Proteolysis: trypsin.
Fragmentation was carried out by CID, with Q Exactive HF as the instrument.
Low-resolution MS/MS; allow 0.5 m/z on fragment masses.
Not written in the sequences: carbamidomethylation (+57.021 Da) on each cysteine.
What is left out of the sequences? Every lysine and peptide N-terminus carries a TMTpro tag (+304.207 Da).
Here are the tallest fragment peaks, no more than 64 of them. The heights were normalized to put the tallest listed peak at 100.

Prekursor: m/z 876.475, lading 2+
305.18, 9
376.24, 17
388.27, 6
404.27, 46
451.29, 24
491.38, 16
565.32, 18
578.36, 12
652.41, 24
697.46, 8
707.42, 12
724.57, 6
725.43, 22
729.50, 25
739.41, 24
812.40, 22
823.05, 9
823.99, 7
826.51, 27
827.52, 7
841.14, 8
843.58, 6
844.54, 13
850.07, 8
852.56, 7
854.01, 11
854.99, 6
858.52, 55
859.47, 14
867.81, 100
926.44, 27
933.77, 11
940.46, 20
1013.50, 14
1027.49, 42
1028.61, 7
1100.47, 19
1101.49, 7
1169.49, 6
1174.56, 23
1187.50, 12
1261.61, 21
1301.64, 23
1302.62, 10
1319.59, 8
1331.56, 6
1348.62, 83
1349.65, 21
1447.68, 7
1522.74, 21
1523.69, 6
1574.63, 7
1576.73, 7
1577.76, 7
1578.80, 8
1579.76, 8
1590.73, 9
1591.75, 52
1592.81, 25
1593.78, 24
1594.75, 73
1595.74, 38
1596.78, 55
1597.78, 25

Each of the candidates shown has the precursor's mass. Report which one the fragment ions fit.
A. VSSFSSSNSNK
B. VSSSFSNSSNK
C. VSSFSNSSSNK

(C)

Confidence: 99%
Peak annotations: 376.24 -> a1, 404.27 -> b1, 451.29 -> y1, 491.38 -> b2, 565.32 -> y2, 578.36 -> b3, 652.41 -> y3, 697.46 -> a4, 707.42 -> b4-H2O, 725.43 -> b4, 739.41 -> y4, 812.40 -> b5, 826.51 -> y5, 827.52 -> y5 iso1, 867.81 -> prec-H2O²⁺, 926.44 -> b6, 940.46 -> y6, 1013.50 -> b7, 1027.49 -> y7, 1028.61 -> y7 iso1, 1100.47 -> b8, 1101.49 -> b8 iso1, 1169.49 -> b9-H2O, 1174.56 -> y8, 1187.50 -> b9, 1261.61 -> y9, 1301.64 -> b10, 1302.62 -> b10 iso1, 1331.56 -> y10-NH3, 1348.62 -> y10, 1349.65 -> y10 iso1